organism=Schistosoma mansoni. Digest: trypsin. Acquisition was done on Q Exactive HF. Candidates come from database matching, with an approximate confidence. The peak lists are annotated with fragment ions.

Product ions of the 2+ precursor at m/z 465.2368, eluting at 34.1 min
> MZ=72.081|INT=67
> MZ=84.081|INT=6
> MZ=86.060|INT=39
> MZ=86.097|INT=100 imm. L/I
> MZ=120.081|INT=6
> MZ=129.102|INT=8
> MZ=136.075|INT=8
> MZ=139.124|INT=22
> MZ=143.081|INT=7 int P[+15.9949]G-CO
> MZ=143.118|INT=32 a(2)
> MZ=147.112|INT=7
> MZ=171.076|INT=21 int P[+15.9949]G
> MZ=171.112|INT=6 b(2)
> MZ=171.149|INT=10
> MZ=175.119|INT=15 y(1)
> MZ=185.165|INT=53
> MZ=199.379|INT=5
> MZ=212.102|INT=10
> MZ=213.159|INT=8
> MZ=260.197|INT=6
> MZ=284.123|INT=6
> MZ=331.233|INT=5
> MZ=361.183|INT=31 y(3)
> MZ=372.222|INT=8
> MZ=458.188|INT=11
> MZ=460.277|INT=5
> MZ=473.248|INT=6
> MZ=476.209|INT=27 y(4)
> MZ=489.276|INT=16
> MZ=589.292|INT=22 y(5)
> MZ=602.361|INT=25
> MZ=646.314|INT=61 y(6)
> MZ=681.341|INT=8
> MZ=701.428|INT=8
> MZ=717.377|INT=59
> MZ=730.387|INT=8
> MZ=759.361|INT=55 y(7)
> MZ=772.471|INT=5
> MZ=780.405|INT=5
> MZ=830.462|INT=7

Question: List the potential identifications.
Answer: GLP[+15.9949]GIDGER
Est. probability: 90%

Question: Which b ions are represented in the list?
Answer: b2.

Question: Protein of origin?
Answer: Collagen IV NC1 domain-containing protein (A0A5K4F2I7), residues 170 to 178.

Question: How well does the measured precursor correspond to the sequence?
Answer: The theoretical value, m/z 465.2380, yields a relative error of -2.5 ppm.